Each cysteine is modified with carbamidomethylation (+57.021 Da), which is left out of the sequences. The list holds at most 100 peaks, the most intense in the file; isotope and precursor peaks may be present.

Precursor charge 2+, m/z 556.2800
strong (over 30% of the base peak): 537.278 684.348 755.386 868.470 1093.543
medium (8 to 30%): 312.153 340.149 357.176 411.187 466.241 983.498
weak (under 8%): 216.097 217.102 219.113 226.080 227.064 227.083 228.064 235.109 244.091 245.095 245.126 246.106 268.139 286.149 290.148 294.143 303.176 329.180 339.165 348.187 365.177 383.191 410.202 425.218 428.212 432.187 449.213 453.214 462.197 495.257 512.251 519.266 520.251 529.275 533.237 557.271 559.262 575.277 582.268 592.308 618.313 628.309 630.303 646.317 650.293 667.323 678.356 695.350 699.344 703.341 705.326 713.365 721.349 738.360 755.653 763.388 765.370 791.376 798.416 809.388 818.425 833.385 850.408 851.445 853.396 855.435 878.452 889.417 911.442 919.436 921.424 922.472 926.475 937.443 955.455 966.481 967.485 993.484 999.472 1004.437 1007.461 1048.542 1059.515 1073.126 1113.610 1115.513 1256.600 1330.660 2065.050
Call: QDIAFAYQR - 99%
PTMs: none
Formula: C50H74N14O15
Calculated monoisotopic mass: 1110.5458 Da
Share of listed intensity explained: 77%
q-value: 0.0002
Taxon: Homo sapiens
Assignments: 216.097 (a2), 217.102 (a2 isotope), 219.113 (int. AF), 226.080 (b2-18), 227.064 (b2-17), 227.083 (b2-18 isotope), 235.109 (int. AY), 244.091 (b2), 245.095 (b2 isotope), 286.149 (y2-17), 290.148 (int. AFA), 303.176 (y2), 329.180 (a3), 339.165 (b3-18), 340.149 (b3-17), 357.176 (b3), 410.202 (b4-18), 411.187 (b4-17), 428.212 (b4), 449.213 (y3-17), 453.214 (int. AFAY), 466.241 (y3), 519.266 (y4-18), 520.251 (y4-17), 537.278 (y4), 575.277 (b5), 628.309 (b6-18), 646.317 (b6), 667.323 (y5-17), 684.348 (y5), 738.360 (y6-17), 755.386 (y6), 791.376 (b7-18), 809.388 (b7), 851.445 (y7-17), 868.470 (y7), 919.436 (b8-18), 937.443 (b8), 966.481 (y8-17), 967.485 (y8-17 isotope), 983.498 (y8)

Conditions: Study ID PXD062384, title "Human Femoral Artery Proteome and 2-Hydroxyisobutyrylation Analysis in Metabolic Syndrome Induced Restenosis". The specimen is from Homo sapiens. Protein cleavage by trypsin. Instrument for these spectra: timsTOF Pro. Fragment peaks have been charge-reduced to 1+ wherever their charge could be determined.